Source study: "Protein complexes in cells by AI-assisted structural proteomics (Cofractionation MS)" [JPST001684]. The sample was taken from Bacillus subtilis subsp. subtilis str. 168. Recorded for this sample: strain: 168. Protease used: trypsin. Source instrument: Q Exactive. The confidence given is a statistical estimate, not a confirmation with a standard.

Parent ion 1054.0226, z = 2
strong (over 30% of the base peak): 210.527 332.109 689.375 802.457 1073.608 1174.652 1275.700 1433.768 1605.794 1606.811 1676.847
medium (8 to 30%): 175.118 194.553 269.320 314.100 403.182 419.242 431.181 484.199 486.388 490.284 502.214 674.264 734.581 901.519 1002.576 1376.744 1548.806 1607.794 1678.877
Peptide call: TN(+0.98)DVAGDGTTTATVLAQAMIR, probability 0.98
Modified residues: deamidation on N2
Chemical formula: C86H147N25O34S
Monoisotopic mass: 2106.0263 Da
Precursor mass error: +2.1 ppm
Share of listed intensity explained: 73%
Bond coverage: 16 of 20
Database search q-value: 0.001
Taxon: Bacillus subtilis
Neutral mass: 2106.031 Da
Annotation: {"y10": 1073.608, "y14": 1433.768, "b3": 332.109, "y7": 802.457, "y12": 1275.700, "y11": 1174.652, "y6": 689.375, "y17": 1676.847, "y8": 901.519, "y9": 1002.576, "a4": 403.182, "y4": 490.284, "y1": 175.118, "y13": 1376.744, "b5-H2O": 484.199, "b5": 502.214, "b4": 431.181, "y3": 419.242, "y15": 1548.806, "b7": 674.264, "b3-H2O": 314.100}